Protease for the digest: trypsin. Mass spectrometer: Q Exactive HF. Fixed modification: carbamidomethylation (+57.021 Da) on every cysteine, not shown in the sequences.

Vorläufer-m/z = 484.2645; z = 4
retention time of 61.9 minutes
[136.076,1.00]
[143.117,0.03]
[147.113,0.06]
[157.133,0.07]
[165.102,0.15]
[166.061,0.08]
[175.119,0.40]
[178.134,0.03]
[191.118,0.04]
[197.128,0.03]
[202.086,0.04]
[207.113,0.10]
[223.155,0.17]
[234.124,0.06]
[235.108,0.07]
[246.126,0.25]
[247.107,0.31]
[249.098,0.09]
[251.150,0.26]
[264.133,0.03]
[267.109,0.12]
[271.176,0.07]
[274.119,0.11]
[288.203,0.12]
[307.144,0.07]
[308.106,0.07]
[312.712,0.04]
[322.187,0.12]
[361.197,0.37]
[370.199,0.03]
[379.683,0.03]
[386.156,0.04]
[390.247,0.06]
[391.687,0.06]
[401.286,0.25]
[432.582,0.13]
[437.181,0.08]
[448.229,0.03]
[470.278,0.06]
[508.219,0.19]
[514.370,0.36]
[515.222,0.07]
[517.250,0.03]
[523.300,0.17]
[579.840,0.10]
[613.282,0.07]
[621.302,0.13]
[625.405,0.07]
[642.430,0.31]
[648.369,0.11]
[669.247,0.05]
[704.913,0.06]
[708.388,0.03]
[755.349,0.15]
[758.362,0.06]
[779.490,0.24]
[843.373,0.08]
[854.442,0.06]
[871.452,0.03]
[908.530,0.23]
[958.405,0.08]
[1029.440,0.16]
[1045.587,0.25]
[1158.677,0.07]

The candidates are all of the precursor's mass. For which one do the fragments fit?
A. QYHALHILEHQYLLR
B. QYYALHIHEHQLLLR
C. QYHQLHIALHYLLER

Candidate B. Ion types: b and y; matched: 3 for A, 16 for B and 1 for C.

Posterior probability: 99%
Identified fragments: y1 175.119; y2 288.203; y3 401.286; y4 514.370; y5 642.430; y6 779.490; y6(2+) 390.247; y7 908.530; y8 1045.587; y8(2+) 523.300; y9 1158.677; y9(2+) 579.840; y10(2+) 648.369; y10(3+) 432.582; y11(2+) 704.913; y11(3+) 470.278; y2-17 271.176; y5-17 625.405; b2-18 274.119; b3-18 437.181; b4-18 508.219; b5-18 621.302; b6-18 758.362; b6-18(2+) 379.683; b7-18 871.452; a2 264.133; YA-28 internal 207.113; LH-28 internal 223.155; YA internal 235.108; HE-18 internal 249.098; LH internal 251.150; HE internal 267.109; ALH internal 322.187; HIHE internal 517.250; imm. Y 136.076